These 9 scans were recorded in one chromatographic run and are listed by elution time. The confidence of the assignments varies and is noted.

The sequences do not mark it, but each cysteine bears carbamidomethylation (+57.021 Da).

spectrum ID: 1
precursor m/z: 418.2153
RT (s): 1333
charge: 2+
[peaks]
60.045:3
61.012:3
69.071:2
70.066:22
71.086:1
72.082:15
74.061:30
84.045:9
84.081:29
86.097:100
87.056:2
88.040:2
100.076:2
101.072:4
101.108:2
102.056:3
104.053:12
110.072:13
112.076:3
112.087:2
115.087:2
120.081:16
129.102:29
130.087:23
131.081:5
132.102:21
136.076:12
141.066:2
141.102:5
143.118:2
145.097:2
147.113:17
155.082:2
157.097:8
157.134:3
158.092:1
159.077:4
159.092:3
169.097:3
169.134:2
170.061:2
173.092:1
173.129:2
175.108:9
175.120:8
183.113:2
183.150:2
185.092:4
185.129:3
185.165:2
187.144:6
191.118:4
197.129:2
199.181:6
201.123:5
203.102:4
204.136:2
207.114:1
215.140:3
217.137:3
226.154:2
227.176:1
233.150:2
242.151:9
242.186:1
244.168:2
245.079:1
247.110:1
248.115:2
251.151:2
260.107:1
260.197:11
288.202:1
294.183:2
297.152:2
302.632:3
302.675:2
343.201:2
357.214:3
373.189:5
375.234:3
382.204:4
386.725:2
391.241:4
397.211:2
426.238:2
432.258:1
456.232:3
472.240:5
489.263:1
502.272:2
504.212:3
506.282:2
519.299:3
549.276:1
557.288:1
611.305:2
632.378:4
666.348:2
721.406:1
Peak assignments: nothing assigned
Peptide matches: unknown
Measured neutral mass: 834.416 Da

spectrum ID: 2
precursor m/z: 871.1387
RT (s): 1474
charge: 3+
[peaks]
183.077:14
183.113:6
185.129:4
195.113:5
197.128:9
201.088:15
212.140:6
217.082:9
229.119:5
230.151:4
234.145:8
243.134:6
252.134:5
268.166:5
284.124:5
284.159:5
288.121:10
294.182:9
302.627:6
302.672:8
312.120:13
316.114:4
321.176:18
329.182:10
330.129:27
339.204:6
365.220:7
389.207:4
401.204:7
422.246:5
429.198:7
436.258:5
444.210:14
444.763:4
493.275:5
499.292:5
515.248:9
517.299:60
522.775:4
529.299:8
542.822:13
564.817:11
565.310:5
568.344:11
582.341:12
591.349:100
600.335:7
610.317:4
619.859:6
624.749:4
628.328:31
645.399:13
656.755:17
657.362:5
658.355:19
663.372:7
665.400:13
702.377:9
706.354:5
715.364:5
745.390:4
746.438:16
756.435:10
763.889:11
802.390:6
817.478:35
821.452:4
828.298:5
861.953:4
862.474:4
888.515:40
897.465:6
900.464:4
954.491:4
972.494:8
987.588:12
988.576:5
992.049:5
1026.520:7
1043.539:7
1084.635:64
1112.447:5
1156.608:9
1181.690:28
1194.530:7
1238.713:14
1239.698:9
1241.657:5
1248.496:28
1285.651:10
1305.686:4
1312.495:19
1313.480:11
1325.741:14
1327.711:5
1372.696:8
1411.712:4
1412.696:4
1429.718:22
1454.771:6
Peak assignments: 183.08 -> internal AE-H2O, 183.11 -> b2-NH3, 185.13 -> internal AL, 195.11 -> internal PP, 197.13 -> internal PV, 201.09 -> internal AE, 212.14 -> internal KT-H2O, 217.08 -> internal TD, 230.15 -> internal KT, 234.15 -> y2, 243.13 -> internal LE, 252.13 -> internal GPP, 268.17 -> internal PVA, 284.16 -> internal PVS, 288.12 -> internal TDA, 294.18 -> internal PPV, 316.11 -> internal AED, 321.18 -> y3, 329.18 -> b3, 339.20 -> internal PVAA, 365.22 -> internal PPVA, 401.20 -> internal TDAL, 429.20 -> internal EDAL, 436.26 -> internal PPVAA, 444.21 -> b4, 444.76 -> y9++, 499.29 -> y5-H2O, 515.25 -> b5, 517.30 -> y5, 542.82 -> y11++, 568.34 -> internal PVAATK, 582.34 -> y12-H2O++, 591.35 -> y12++, 600.34 -> a6, 610.32 -> b6-H2O, 619.86 -> y13++, 628.33 -> b6, 645.40 -> y6, 663.37 -> y14++, 706.35 -> b14-H2O++, 715.36 -> b14++, 746.44 -> y7, 756.44 -> b7, 763.89 -> b15++, 817.48 -> y8, 861.95 -> b17++, 888.52 -> y9, 897.47 -> b18++, 954.49 -> b9-H2O, 972.49 -> b9, 987.59 -> y10, 992.05 -> y20++, 1026.52 -> b10-NH3, 1043.54 -> b10, 1084.64 -> y11, 1156.61 -> b11, 1181.69 -> y12, 1238.71 -> y13, 1241.66 -> y25++, 1285.65 -> b12, 1325.74 -> y14, 1372.70 -> b13, 1411.71 -> b14-H2O, 1412.70 -> b14-NH3, 1429.72 -> b14, 1454.77 -> y15
Peptide matches:
1. KAEDALKTDALESGPPVAATKPVSSK selected as M+1 (secure)
Formula: C113H192N30O40 | From protein: Large ribosomal subunit protein uL30 (EmuJ_001122900, A0A068YJL4) | Species: Echinococcus multilocularis | Measured neutral mass: 2610.394 Da (M+1 peak)

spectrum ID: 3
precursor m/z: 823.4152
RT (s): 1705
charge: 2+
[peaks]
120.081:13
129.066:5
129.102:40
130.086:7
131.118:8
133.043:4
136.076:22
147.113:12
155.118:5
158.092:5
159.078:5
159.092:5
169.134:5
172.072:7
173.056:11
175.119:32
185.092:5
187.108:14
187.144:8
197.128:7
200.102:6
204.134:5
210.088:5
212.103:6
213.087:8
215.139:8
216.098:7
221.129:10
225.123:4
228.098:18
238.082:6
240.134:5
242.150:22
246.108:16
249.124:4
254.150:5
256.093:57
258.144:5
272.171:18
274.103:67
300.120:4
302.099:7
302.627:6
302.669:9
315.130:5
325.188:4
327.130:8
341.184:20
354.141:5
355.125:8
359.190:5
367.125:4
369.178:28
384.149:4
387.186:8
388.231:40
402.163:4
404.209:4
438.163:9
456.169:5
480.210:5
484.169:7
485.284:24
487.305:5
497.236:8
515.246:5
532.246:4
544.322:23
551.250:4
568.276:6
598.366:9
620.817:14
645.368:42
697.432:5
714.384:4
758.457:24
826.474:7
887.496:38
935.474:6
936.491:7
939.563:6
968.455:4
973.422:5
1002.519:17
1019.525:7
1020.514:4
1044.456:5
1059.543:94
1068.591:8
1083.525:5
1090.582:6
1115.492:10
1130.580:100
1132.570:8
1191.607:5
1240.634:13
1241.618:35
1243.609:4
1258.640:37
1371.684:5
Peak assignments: 129.07 -> internal AG, 158.09 -> y1-NH3, 159.08 -> internal GT, 173.06 -> b2, 175.12 -> y1, 187.14 -> internal TI-CO, 197.13 -> internal TI-H2O, 200.10 -> internal QA, 215.14 -> internal TI, 240.13 -> internal TGV-H2O, 242.15 -> internal IQ, 246.11 -> a3, 256.09 -> b3-H2O, 258.14 -> internal TGV, 274.10 -> b3, 302.10 -> internal GDE, 359.19 -> a4, 369.18 -> b4-H2O, 387.19 -> b4, 388.23 -> y4, 497.24 -> b5-H2O, 515.25 -> b5, 544.32 -> y6, 568.28 -> b6-H2O, 620.82 -> y13-H2O++, 645.37 -> y7, 758.46 -> y8, 887.50 -> y9, 1002.52 -> y10, 1059.54 -> y11, 1130.58 -> y12, 1240.63 -> y13-H2O, 1241.62 -> y13-NH3, 1258.64 -> y13
Peptide matches:
1. DGTIQAGDEITGVGGVR selected as M+1 (secure)
Formula: C67H113N21O27 | From protein: PRKCA-binding protein (A0A068Y3A5) | Species: Echinococcus multilocularis | Measured neutral mass: 1644.816 Da (M+1 peak)

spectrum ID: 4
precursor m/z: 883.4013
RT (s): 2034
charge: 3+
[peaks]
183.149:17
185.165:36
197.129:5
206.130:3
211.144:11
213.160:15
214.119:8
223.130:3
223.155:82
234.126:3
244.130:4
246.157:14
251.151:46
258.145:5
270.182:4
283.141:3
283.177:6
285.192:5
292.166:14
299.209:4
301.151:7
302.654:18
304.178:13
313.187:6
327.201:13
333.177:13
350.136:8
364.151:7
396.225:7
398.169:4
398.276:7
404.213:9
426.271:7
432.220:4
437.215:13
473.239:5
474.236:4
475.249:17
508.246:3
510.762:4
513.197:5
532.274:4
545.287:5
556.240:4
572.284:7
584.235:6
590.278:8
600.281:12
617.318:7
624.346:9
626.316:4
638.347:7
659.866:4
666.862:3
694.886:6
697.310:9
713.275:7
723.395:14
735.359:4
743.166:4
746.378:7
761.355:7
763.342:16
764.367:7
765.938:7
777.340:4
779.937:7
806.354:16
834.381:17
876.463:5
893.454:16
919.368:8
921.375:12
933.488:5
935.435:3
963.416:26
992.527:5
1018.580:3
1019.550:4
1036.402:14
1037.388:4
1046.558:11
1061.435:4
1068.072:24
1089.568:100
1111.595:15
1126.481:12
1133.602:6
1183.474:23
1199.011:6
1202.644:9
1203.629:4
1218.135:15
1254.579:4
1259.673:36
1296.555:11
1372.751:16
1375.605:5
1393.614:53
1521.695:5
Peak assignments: 223.16 -> a2, 251.15 -> b2, 258.15 -> y2-H2O, 304.18 -> b3-H2O, 333.18 -> y3, 350.14 -> internal ADY, 364.15 -> internal YAE, 398.17 -> internal YYA, 404.21 -> y4, 437.22 -> b4, 473.24 -> internal PLFD, 475.25 -> y5, 513.20 -> internal ADYY, 572.28 -> a5, 590.28 -> y6, 600.28 -> b5, 697.31 -> y13++, 761.36 -> y14++, 763.34 -> b6, 806.35 -> y8, 834.38 -> b7, 921.38 -> y9, 963.42 -> b8, 1036.40 -> y10, 1126.48 -> b9, 1183.47 -> y11, 1199.01 -> y21++, 1254.58 -> b10, 1296.56 -> y12, 1375.61 -> y13-H2O, 1393.61 -> y13, 1521.70 -> y14
Peptide matches:
1. HIADYYAEYKPLFDDSEDAAGEK selected as M+1 (secure)
Formula: C119H167N27O42 | From protein: V-type proton ATPase subunit (A0A068Y951) | Species: Echinococcus multilocularis | Measured neutral mass: 2647.182 Da (M+1 peak)

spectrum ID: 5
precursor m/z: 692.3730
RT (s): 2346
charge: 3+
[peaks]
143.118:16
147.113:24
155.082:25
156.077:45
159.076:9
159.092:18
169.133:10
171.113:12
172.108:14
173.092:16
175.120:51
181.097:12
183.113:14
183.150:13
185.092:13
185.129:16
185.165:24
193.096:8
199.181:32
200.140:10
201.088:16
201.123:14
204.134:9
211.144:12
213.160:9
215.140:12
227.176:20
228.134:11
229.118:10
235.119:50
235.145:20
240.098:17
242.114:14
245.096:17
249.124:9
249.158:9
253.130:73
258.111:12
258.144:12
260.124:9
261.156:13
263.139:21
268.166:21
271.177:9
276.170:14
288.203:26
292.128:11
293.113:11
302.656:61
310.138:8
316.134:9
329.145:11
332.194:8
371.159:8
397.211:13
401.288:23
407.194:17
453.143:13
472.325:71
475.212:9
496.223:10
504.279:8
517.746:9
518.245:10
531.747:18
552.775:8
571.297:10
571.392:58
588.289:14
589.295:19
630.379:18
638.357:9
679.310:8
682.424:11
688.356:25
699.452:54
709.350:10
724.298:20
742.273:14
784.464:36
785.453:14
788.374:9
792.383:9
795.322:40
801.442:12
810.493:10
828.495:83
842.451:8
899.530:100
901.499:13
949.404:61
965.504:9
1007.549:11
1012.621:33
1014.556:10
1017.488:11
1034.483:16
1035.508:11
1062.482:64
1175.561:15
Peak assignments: 175.12 -> y1, 268.17 -> internal PGL, 271.18 -> y2-NH3, 288.20 -> y2, 329.15 -> internal AEQ, 371.16 -> internal PGTD, 401.29 -> y3, 472.33 -> y4, 475.21 -> b10++, 531.75 -> b11++, 571.39 -> y5, 588.29 -> b12++, 682.42 -> y6-NH3, 699.45 -> y6, 724.30 -> b7, 795.32 -> b8, 810.49 -> y7-H2O, 828.50 -> y7, 899.53 -> y8, 949.40 -> b10, 1012.62 -> y9, 1062.48 -> b11, 1175.56 -> b12
Peptide matches:
1. SEHPGTDAPGLLAEQVALLR selected as M+1 (secure)
Formula: C90H148N26O30 | From protein: Syntaxin 6 (EmuJ_000863200, A0A068Y945) | Species: Echinococcus multilocularis | Measured neutral mass: 2074.097 Da (M+1 peak)

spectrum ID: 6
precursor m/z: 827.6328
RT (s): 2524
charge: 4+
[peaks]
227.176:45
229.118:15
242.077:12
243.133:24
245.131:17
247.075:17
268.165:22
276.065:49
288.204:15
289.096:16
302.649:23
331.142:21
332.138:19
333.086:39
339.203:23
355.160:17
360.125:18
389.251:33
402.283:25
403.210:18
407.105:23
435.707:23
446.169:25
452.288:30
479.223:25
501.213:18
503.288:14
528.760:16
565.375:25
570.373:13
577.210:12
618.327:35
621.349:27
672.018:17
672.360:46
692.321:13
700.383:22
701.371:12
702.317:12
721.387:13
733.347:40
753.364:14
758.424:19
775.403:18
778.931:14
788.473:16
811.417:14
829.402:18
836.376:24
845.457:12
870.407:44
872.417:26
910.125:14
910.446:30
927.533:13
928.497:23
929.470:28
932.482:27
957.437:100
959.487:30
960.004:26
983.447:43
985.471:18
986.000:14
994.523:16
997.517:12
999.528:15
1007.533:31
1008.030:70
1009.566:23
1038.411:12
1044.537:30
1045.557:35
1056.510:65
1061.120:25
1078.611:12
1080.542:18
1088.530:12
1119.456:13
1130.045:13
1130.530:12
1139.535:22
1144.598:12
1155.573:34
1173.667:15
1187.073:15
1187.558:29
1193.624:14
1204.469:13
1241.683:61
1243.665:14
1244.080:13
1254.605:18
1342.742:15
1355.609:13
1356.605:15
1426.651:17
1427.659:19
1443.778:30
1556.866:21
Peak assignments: 331.14 -> b3, 333.09 -> internal GCD, 389.25 -> y3, 407.11 -> internal CDM, 435.71 -> y7++, 446.17 -> b4, 479.22 -> y8++, 528.76 -> y9++, 577.21 -> b5, 618.33 -> y5, 733.35 -> y6, 870.41 -> y7, 910.45 -> y23+++, 957.44 -> y8, 1056.51 -> y9, 1130.05 -> y19++, 1155.57 -> y10, 1187.56 -> y20++, 1244.08 -> y21++
Peptide matches:
1. LGCDMLEIDCQ(+0.98)LTKDEEVVVSHDNDLTR selected as M+2 (favoured)
2. LGCDMLEIDCQLTKDEEVVVSHDNDLTR selected as M+3 (outside chance)
From protein: Glycerophosphodiester phosphodiesterase (EmuJ_001094000, A0A068YIS8) | Species: Echinococcus multilocularis | Measured neutral mass: 3306.502 Da (M+2 peak)

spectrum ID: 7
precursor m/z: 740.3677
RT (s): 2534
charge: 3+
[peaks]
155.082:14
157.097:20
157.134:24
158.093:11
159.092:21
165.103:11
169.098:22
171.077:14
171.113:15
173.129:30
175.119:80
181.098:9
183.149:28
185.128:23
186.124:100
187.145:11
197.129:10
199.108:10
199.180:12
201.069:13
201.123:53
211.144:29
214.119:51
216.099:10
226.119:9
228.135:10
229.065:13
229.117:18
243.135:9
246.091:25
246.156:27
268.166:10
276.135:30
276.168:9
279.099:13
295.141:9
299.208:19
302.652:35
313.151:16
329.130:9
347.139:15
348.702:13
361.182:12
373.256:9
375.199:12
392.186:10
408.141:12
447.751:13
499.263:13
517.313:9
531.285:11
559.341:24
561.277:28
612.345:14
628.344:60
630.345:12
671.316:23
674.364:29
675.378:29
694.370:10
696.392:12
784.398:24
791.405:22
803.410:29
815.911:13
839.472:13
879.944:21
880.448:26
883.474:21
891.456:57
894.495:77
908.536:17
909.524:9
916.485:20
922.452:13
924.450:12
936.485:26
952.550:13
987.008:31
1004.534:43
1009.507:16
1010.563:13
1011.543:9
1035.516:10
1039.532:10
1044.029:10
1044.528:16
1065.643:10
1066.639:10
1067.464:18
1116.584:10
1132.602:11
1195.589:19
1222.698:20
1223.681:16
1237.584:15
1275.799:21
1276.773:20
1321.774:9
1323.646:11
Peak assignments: 158.09 -> y1-NH3, 159.09 -> imm W, 175.12 -> y1, 229.07 -> b2-NH3, 246.09 -> b2, 246.16 -> y2, 329.13 -> b3-H2O, 347.14 -> b3, 375.20 -> y3, 561.28 -> y4, 674.36 -> y5, 694.37 -> y11++, 803.41 -> y6, 815.91 -> y13++, 879.94 -> y14++, 880.45 -> y14++ isotope, 916.49 -> y7, 922.45 -> b15++, 936.49 -> y15++, 987.01 -> y16++, 1035.52 -> y17-NH3++, 1044.03 -> y17++, 1044.53 -> y17++ isotope
Peptide matches:
1. MNTLQNERDSLLELWEAR selected as M+1 (secure)
Formula: C94H152N28O32S | From protein: Spectrin alpha actinin (EmuJ_000151600, A0A087VZH0) | Species: Echinococcus multilocularis | Measured neutral mass: 2218.081 Da (M+1 peak)

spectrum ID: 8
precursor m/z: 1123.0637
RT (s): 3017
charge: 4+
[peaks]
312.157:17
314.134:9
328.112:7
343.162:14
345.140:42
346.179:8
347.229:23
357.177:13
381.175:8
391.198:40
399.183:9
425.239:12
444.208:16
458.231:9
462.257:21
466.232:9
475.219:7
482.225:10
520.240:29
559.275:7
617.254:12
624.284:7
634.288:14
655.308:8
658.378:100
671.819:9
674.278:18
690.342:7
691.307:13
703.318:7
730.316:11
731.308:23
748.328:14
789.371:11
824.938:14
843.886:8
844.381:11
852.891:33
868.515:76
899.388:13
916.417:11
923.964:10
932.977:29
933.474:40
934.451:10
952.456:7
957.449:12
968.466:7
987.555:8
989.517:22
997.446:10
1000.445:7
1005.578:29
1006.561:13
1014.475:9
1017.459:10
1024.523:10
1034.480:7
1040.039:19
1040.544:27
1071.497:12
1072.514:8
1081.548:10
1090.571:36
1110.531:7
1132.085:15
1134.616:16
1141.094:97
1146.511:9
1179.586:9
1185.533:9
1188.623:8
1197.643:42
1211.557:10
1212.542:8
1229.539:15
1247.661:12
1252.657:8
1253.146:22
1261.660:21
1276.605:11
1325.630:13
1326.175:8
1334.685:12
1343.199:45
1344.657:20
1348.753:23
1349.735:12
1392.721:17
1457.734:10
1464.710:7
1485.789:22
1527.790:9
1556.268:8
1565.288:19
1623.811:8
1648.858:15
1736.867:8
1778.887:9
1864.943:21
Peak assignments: 312.16 -> internal PVD, 343.16 -> internal NEV, 345.14 -> internal TNE, 347.23 -> y3, 357.18 -> internal NIE, 391.20 -> b3, 425.24 -> internal LPVD, 444.21 -> internal TNEV, 462.26 -> y4, 520.24 -> b4, 617.25 -> b5-NH3, 634.29 -> b5, 658.38 -> y6, 674.28 -> b6-NH3, 691.31 -> b6, 730.32 -> b7-H2O, 731.31 -> b7-NH3, 748.33 -> b7, 824.94 -> y14++, 868.52 -> y8, 899.39 -> b9-NH3, 916.42 -> b9, 923.96 -> y16-H2O++, 932.98 -> y16++, 933.47 -> y16++ isotope, 987.56 -> y9-H2O, 989.52 -> y17++, 1000.45 -> b10-NH3, 1005.58 -> y9, 1017.46 -> b10, 1040.04 -> y18++, 1040.54 -> y18++ isotope, 1090.57 -> y19++, 1132.09 -> y20-H2O++, 1134.62 -> y10, 1141.09 -> y20++, 1146.51 -> b11, 1188.62 -> y21-H2O++, 1197.64 -> y21++, 1229.54 -> b12-H2O, 1252.66 -> y22-H2O++, 1253.15 -> y22-NH3++, 1261.66 -> y22++, 1334.69 -> y23-NH3++, 1343.20 -> y23++, 1348.75 -> y12, 1392.72 -> y24++, 1556.27 -> y27-NH3++, 1648.86 -> y14, 1864.94 -> y16
Peptide matches:
1. YNIENGGPATETITNEVYQITTTISEYHTLEHPLPVDLSK selected as M+1 (probable)
2. YNIENGGPATETITN(+0.98)EVYQITTTISEYHTLEHPLPVDLSK (outside chance)
Formula: C199H307N49O69 | From protein: phosphoglucomutase (alpha-D-glucose-1,6-bisphosphate-dependent) (EmuJ_000943900, A0A068YB15) | Species: Echinococcus multilocularis | Measured neutral mass: 4488.226 Da (M+1 peak)

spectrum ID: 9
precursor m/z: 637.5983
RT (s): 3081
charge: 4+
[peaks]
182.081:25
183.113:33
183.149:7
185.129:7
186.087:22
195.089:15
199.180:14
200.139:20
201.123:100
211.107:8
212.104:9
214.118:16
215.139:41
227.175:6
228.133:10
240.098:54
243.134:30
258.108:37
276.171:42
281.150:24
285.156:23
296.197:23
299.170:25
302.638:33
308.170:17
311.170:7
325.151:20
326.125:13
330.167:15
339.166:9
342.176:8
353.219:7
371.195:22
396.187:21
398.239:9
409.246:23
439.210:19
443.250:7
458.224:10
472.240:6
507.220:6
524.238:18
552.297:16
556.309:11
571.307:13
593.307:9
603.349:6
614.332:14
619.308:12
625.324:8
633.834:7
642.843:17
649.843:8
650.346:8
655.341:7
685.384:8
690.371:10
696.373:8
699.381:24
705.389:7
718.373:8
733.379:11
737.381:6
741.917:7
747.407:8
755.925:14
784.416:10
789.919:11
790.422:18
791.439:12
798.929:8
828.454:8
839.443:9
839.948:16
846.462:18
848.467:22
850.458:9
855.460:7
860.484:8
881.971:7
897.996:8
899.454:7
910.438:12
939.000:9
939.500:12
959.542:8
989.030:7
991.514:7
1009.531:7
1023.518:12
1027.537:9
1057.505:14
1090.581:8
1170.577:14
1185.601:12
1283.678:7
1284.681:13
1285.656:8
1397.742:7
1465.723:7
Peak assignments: 182.08 -> y1, 183.11 -> b2-H2O, 201.12 -> b2, 281.15 -> y2, 285.16 -> internal VNA, 296.20 -> b3-H2O, 299.17 -> internal NAI, 308.17 -> internal IGH, 330.17 -> internal SLE, 342.18 -> internal QVN, 371.20 -> internal LEQ, 398.24 -> internal VNAI, 409.25 -> y3, 439.21 -> internal IGHM, 443.25 -> b4, 458.22 -> internal SLEQ, 472.24 -> internal IKDD, 556.31 -> y4, 571.31 -> b5, 733.38 -> y12++, 784.42 -> b7, 789.92 -> y13++, 790.42 -> y13++ isotope, 846.46 -> y14++, 855.46 -> b8, 881.97 -> b16++, 899.45 -> y7, 939.00 -> y16++, 939.50 -> b17++, 1009.53 -> y8-H2O, 1027.54 -> y8, 1465.72 -> y12
Peptide matches:
1. ISLEQVNAIIGHMIKDDIFKVY selected as M+1 (secure)
Formula: C117H188N28O33S | From protein: COP9 signalosome complex subunit 5 (EmuJ_000831400, A0A068Y7G0) | Species: Echinococcus multilocularis | Measured neutral mass: 2546.364 Da (M+1 peak)

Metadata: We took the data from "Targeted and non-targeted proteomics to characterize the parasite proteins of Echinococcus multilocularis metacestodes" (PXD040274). Sampled organism(s): Echinococcus multilocularis. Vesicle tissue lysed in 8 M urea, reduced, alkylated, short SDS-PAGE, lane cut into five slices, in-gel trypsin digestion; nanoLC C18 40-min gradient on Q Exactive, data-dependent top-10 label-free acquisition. The peptides result from digestion with trypsin. Dissociation method: HCD.